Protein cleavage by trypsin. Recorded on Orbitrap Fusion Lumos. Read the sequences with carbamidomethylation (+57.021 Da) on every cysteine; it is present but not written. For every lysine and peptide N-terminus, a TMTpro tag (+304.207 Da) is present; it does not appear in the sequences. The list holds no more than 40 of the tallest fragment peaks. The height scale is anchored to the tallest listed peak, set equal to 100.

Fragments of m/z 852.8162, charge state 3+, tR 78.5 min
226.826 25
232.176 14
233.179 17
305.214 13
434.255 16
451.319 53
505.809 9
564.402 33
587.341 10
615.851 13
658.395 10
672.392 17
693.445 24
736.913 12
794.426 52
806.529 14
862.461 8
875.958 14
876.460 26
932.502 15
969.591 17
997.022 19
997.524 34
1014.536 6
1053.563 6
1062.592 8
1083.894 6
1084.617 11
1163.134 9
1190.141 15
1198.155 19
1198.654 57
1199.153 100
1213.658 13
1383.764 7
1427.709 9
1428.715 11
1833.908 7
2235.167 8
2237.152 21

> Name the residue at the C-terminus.
K (lysine).

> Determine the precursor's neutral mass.
First m/z − 1.00728, then × 3: 2555.427 Da.

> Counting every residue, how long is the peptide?
14 residues in total.

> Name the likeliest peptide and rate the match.
EGSKYGIEDYLEIK
Probability correct: 0.99

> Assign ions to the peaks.
451.32 is y1 | 564.40 is y2 | 693.45 is y3 | 806.53 is y4 | 969.59 is y5 | 1084.62 is y6 | 1213.66 is y7 | 1383.76 is y9 | 434.26 is b1 | 505.81 is b4 2+ | 587.34 is b5 2+ | 615.85 is b6 2+ | 672.39 is b7 2+ | 736.91 is b8 2+ | 794.43 is b9 2+ | 875.96 is b10 2+ | 932.50 is b11 2+ | 997.02 is b12 2+ | 1053.56 is b13 2+ | 305.21 is cleaved tag | 876.46 is b10 2+ isotope | 997.52 is b12 2+ isotope

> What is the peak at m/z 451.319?
m/z 451.319 is assigned as y1, that is, the last residue (K), charge 1+.

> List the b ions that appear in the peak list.
b1, b4, b5, b6, b7, b8, b9, b10, b11, b12 and b13.

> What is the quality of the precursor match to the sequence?
With a calculated m/z of 852.8174, the error comes to -1.4 ppm.

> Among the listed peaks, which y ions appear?
y1, y2, y3, y4, y5, y6, y7 and y9.